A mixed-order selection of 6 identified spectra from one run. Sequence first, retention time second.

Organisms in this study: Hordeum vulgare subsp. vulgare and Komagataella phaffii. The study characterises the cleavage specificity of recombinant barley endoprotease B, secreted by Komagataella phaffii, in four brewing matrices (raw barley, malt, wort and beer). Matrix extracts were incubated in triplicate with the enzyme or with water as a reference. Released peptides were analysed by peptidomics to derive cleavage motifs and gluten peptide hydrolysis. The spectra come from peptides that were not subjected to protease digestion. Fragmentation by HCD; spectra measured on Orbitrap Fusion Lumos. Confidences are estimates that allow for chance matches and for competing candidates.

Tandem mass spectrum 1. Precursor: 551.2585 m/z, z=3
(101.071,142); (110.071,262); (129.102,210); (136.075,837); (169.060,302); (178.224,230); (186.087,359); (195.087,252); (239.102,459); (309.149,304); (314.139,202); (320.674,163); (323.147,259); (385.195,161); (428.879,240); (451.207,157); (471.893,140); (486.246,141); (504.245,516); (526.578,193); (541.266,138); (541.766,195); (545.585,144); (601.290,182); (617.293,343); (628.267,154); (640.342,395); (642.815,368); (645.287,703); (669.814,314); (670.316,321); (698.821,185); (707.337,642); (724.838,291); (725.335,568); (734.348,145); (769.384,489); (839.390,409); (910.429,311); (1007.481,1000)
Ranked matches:
#1 GQQHGHPATRVDEYG | 0.99
Fragment ions: 239.102 = y2+, 839.390 = y7+, 910.429 = y8+, 1007.481 = y9+, 504.245 = y9++, 601.290 = y11++, 669.814 = y12++, 186.087 = b2+, 451.207 = b4+, 645.287 = b6+, 323.147 = b6++, 642.815 = b12++, 707.337 = b13++, 724.838 = y13-H2O++, 725.335 = y13-NH3++, 169.060 = b2-NH3+, 314.139 = b6-H2O++, 698.821 = b13-NH3++, 617.293 = a6+, 545.585 = prec-NH3+++, 195.087 = internal HG, 640.342 = internal PATRVD, 101.071 = Q immonium, 110.071 = H immonium, 136.075 = Y immonium, 670.316 = y12++ isotope
Recorded at 23.5 min

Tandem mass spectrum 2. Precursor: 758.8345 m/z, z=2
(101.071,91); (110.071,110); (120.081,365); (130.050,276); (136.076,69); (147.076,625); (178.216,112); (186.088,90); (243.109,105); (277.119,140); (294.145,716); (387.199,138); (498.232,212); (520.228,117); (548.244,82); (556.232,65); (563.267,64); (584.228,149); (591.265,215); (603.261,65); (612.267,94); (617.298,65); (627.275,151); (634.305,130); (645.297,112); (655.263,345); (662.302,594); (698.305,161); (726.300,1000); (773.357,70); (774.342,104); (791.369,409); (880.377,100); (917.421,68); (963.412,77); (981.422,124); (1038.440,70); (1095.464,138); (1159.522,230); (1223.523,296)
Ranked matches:
#1 GGM(ox)GGAHAAPGTGGQFQ | 0.98
Fragment ions: 147.076 = y1+, 294.145 = y2+, 791.369 = y8+, 584.228 = b7+, 655.263 = b8+, 726.300 = b9+, 880.377 = b11+, 981.422 = b12+, 1038.440 = b13+, 1095.464 = b14+, 1223.523 = b15+, 612.267 = b15++, 130.050 = y1-NH3+, 277.119 = y2-NH3+, 773.357 = y8-H2O+, 774.342 = y8-NH3+, 520.228 = b7-CH4SO+, 591.265 = b8-CH4SO+, 662.302 = b9-CH4SO+, 917.421 = b12-CH4SO+, 963.412 = b12-H2O+, 1159.522 = b15-CH4SO+, 603.261 = b15-H2O++, 556.232 = a7+, 698.305 = a9+, 186.088 = internal GQ, 243.109 = internal GGQ, 498.232 = internal PGTGGQ, 101.071 = Q immonium, 110.071 = H immonium, 120.081 = F immonium
Recorded at 28.6 min

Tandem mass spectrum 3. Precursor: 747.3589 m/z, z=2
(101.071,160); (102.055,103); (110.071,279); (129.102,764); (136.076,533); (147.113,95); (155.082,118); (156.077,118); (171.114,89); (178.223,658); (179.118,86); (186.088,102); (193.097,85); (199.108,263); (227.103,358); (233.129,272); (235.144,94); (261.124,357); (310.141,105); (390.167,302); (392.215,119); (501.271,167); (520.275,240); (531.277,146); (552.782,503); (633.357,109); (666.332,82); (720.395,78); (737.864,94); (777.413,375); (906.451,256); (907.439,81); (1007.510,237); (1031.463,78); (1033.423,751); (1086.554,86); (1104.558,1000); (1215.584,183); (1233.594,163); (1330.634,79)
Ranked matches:
#1 YPEPTEGSIGASSAK | 0.99
Fragment ions: 147.113 = y1+, 392.215 = y4+, 520.275 = y6+, 633.357 = y7+, 720.395 = y8+, 777.413 = y9+, 906.451 = y10+, 1007.510 = y11+, 1104.558 = y12+, 552.782 = y12++, 1233.594 = y13+, 261.124 = b2+, 390.167 = b3+, 1031.463 = b10+, 129.102 = y1-H2O+, 1086.554 = y12-H2O+, 1215.584 = y13-H2O+, 233.129 = a2+, 171.114 = internal IG, 199.108 = internal PT, 227.103 = internal PE, 102.055 = E immonium, 136.076 = Y immonium
Recorded at 35.2 min

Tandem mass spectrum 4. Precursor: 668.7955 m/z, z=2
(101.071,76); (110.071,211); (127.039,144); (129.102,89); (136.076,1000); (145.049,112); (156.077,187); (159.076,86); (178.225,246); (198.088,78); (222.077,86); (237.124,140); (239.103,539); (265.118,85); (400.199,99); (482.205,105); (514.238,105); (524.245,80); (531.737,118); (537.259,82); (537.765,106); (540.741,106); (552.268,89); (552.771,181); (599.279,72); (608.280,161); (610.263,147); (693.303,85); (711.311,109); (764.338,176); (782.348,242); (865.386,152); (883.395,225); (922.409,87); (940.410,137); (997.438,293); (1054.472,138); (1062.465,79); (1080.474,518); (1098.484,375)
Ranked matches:
#1 GTGEHGATATGGTYG | 0.99
Fragment ions: 239.103 = y2+, 159.076 = b2+, 482.205 = b5+, 610.263 = b7+, 711.311 = b8+, 782.348 = b9+, 883.395 = b10+, 940.410 = b11+, 997.438 = b12+, 1098.484 = b13+, 608.280 = y7-H2O+, 198.088 = b3-H2O+, 693.303 = b8-H2O+, 764.338 = b9-H2O+, 865.386 = b10-H2O+, 922.409 = b11-H2O+, 1080.474 = b13-H2O+, 540.741 = b13-H2O++, 237.124 = internal TY-CO, 265.118 = internal TY, 110.071 = H immonium, 136.076 = Y immonium
Recorded at 25.2 min

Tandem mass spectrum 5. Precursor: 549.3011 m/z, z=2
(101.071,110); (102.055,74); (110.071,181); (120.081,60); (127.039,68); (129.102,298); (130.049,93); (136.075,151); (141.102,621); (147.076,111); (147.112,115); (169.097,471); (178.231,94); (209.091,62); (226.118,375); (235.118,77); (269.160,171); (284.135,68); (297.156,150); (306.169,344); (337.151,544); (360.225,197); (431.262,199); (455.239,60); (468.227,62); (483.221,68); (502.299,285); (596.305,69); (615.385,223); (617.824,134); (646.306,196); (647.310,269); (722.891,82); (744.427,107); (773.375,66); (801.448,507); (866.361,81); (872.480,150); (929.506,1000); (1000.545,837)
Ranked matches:
#1 PAGAGEIAAGGVK | 0.99
Fragment ions: 147.112 = y1+, 360.225 = y4+, 431.262 = y5+, 502.299 = y6+, 615.385 = y7+, 744.427 = y8+, 801.448 = y9+, 872.480 = y10+, 929.506 = y11+, 1000.545 = y12+, 169.097 = b2+, 226.118 = b3+, 297.156 = b4+, 483.221 = b6+, 596.305 = b7+, 129.102 = y1-H2O+, 141.102 = a2+, 269.160 = a4+, 102.055 = E immonium
Recorded at 31.7 min

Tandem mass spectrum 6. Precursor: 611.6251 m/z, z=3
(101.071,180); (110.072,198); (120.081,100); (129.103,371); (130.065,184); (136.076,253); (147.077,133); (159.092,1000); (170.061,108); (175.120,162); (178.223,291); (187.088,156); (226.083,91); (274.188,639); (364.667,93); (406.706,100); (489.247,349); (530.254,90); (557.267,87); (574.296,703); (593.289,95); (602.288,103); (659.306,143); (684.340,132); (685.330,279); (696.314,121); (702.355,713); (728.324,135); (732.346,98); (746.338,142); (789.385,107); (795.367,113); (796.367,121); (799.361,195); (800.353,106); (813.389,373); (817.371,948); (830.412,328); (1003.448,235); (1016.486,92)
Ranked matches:
#1 KGETNESAWQQGQDVR | 0.99
Fragment ions: 175.120 = y1+, 274.188 = y2+, 574.296 = y5+, 702.355 = y6+, 830.412 = y7+, 1016.486 = y8+, 530.254 = b5+, 659.306 = b6+, 746.338 = b7+, 817.371 = b8+, 1003.448 = b9+, 557.267 = y5-NH3+, 684.340 = y6-H2O+, 685.330 = y6-NH3+, 813.389 = y7-NH3+, 406.706 = y7-H2O++, 728.324 = b7-H2O+, 364.667 = b7-H2O++, 799.361 = b8-H2O+, 800.353 = b8-NH3+, 101.071 = Q immonium, 159.092 = W immonium
Recorded at 30.4 min